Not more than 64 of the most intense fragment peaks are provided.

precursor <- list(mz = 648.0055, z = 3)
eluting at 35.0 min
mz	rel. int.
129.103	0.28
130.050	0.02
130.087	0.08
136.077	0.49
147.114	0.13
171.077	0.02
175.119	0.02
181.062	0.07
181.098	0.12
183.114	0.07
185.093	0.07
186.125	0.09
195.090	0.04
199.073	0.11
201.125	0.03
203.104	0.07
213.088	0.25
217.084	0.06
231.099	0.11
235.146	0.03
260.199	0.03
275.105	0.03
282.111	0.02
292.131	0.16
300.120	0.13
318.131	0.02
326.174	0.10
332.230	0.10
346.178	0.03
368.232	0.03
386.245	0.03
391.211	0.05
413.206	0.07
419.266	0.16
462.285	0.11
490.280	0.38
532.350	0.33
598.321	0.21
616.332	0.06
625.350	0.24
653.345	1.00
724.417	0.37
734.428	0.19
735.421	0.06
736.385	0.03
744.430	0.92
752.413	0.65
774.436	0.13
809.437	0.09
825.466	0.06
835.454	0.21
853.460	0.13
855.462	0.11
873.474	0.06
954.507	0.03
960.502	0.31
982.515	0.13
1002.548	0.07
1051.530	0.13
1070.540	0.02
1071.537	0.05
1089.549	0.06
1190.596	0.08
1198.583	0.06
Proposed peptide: RFSVYVTESQ(+0.98)PDLSGKK
Reliability: firm, 99%
Modified residues: deamidation on Q10
Precursor mass error: +5.3 ppm
Matched intensity: 85%
Protein's organism: Homo sapiens
Residues whose order the peaks leave open: R1-S3, P11-D12, G15-K16
Fragment matches: 129.103 [y1-18]; 130.087 [y1-17]; 136.077 [Y immonium]; 147.114 [y1]; 183.114 [VT-18 internal]; 185.093 [PD-28 internal]; 186.125 [GK internal]; 199.073 [ES-18 internal]; 201.125 [VT internal]; 203.104 [TE-28 internal]; 213.088 [PD internal]; 217.084 [ES internal]; 231.099 [TE internal]; 300.120 [TES-18 internal]; 318.131 [TES internal]; 326.174 [PDL internal]; 332.230 [y3]; 386.245 [LSGK internal]; 391.211 [b3]; 413.206 [PDLS internal]; 419.266 [y4]; 462.285 [a4]; 490.280 [b4]; 532.350 [y5]; 598.321 [PDLSGK internal]; 625.350 [a5]; 653.345 [b5]; 724.417 [a6]; 744.430 [y7]; 752.413 [b6]; 825.466 [a7]; 835.454 [b7-18]; 853.460 [b7]; 855.462 [y8-18]; 873.474 [y8]; 960.502 [y9]; 1051.530 [b9-18]; 1071.537 [y10-18]; 1089.549 [y10]; 1190.596 [y11]; 1198.583 [b10]

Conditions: Organism of origin: Homo sapiens. Proteins were subjected to digestion with trypsin. Fragment ions were generated by HCD.